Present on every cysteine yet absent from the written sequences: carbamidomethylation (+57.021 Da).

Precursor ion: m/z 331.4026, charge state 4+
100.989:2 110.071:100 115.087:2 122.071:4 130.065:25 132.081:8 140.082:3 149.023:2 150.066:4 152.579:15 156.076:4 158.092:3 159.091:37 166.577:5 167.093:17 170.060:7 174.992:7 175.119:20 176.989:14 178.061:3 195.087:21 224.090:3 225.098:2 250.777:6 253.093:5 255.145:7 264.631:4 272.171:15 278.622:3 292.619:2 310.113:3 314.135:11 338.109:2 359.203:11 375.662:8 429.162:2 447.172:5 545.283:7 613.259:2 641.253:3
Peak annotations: H immonium 110.071 | W immonium 159.091 | b(2) 195.087 | y(1) 175.119 | a(2) 167.093 | y(2) 272.171 | y(3) 359.203 | b(3)-H2O 314.135 | y(4) 545.283 | y(2)-NH3 255.145 | b(3)++ 166.577 | internal HD 253.093 | b(4) 447.172 | y(4)-NH3++ 264.631 | b(6) 641.253 | internal GHD 310.113 | b(4)++ 224.090 | y(1)-NH3 158.092 | b(5)++ 292.619 | a(6) 613.259 | b(4)-H2O 429.162 | internal HD-CO 225.098
Candidates:
- HGHDHGHWSPR | 99%
Mods: none
Monoisotopic mass: 1321.5813 Da
Error: -0.0 ppm
Matched intensity: 70%
Bond coverage: 9 of 10
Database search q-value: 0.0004
Species: Mus musculus
Order taken from the database: H1-G2

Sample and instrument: Sample species: Mus musculus. The sample: strain: CD1; material: plasma; extract: heparin-bound fraction; health: normal pancreas. Protein digestion was performed with trypsin. Instrument used: Q Exactive.